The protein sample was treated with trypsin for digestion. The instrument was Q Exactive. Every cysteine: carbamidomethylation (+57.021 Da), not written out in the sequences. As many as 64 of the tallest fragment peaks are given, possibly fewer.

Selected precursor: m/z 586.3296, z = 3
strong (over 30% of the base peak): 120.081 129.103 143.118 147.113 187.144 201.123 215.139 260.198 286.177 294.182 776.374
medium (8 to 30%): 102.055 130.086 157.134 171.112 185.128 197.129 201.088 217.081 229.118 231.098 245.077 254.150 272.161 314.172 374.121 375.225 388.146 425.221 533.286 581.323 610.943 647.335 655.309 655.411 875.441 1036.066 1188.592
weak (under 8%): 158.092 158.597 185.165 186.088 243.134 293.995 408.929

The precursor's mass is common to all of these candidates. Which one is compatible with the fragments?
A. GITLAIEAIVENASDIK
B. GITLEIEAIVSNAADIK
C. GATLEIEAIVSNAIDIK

A; GITLAIEAIVENASDIK.

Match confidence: 0.99
Fragment assignments:
y1 147.11
y2 260.20
y3 375.23
y5 533.29
y6 647.34
y7 776.37
y8 875.44
y11 1188.59
b2 171.11
b3 272.16
y1-H2O 129.10
y1-NH3 130.09
b3-H2O 254.15
a2 143.12
internal TLA 286.18
internal AIE 314.17
internal NASD 388.15
imm(E) 102.06